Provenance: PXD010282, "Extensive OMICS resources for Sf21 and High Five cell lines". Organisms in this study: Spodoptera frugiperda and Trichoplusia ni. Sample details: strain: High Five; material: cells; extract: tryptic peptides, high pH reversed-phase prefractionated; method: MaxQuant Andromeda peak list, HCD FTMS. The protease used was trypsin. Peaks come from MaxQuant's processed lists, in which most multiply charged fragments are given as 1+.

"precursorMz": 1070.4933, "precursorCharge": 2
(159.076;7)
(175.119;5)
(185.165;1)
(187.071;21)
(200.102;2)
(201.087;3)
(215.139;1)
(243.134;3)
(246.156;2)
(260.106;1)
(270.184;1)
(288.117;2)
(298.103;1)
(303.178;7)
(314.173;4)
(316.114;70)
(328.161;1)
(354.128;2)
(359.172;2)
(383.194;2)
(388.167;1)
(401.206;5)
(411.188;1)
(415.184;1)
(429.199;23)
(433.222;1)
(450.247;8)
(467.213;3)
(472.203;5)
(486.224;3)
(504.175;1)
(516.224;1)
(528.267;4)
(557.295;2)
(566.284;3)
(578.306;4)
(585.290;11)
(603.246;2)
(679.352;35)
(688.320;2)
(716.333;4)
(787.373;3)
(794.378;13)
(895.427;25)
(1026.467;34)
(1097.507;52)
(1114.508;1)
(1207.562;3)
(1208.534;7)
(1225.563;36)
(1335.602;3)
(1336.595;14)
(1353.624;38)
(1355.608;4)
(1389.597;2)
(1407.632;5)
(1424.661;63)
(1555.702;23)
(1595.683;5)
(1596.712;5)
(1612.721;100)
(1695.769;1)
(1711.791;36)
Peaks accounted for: 175.119 y1; 246.156 y2; 303.178 y3; 450.247 y4; 578.306 y5; 679.352 y6; 794.378 y7; 895.427 y8; 1026.467 y9; 1097.507 y10; 1225.563 y11; 1353.624 y12; 1424.661 y13; 1555.702 y14; 1612.721 y15; 1711.791 y16; 187.071 b2; 316.114 b3; 429.199 b4; 528.267 b5; 585.290 b6; 716.333 b7; 787.373 b8; 433.222 y4-NH3; 1207.562 y11-H2O; 1208.534 y11-NH3; 1335.602 y12-H2O; 1336.595 y12-NH3; 1407.632 y13-NH3; 1595.683 y15-NH3; 298.103 b3-H2O; 411.188 b4-H2O; 159.076 a2; 288.117 a3; 401.206 a4; 557.295 a6; 200.102 AQ internal; 201.087 AE internal; 215.139 EI-CO internal; 243.134 EI internal; 260.106 GMA internal; 270.184 IVG internal; 314.173 AEI internal; 328.161 AQQ internal; 359.172 VGMA internal; 388.167 GMAQ internal
ID: DAEIVGMAQQAMTDTQFGAR
ID confidence: very strong, 99%
Runners-up: nothing close
Mods: none; Monoisotopic mass: 2138.9725 Da; Share of listed intensity explained: 94%; Measured neutral mass: 2138.972 Da